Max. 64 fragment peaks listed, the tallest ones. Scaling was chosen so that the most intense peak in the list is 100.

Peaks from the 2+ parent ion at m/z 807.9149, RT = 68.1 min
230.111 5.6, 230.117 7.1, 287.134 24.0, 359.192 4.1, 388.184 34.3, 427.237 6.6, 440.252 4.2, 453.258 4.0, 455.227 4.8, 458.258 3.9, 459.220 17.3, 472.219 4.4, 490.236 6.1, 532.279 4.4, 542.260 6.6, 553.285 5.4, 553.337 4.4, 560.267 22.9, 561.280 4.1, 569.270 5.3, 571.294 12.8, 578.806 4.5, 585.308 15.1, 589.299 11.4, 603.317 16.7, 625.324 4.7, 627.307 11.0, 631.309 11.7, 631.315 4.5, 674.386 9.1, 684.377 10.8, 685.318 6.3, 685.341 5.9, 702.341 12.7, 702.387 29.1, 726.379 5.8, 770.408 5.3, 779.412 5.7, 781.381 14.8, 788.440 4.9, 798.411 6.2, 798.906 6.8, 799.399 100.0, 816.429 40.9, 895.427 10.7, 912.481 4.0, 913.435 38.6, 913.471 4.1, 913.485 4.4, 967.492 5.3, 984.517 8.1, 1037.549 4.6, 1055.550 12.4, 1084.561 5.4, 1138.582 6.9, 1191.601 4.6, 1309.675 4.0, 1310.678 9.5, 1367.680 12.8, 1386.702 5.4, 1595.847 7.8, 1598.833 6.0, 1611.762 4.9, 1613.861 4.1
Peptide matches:
- LADM(ox)LAAPNAEQ(deam)VVR [long shot, 35%]
- LADM(ox)LAAPN(deam)AEQVVR [long shot, 15%]
- something else [toss-up, 50%]
Localization is not certain.
Neutral mass: 1613.815 Da
Assignments, assuming the first:
  702.39 y6
  816.43 y7
  913.47 y8
  984.52 y9
  1055.55 y10
  560.27 b5
  631.31 b6
  702.34 b7
  799.40 b8
  913.44 b9
  684.38 y6-H2O
  685.34 y6-NH3
  798.41 y7-H2O
  967.49 y9-NH3
  1037.55 y10-H2O
  542.26 b5-H2O
  781.38 b8-H2O
  895.43 b9-H2O
  532.28 a5
  603.32 a6
  798.91 parent-H2O++

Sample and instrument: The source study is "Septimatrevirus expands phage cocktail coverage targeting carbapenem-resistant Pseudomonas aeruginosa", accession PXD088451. Proteins were digested with trypsin. What were the spectra measured on? timsTOF HT.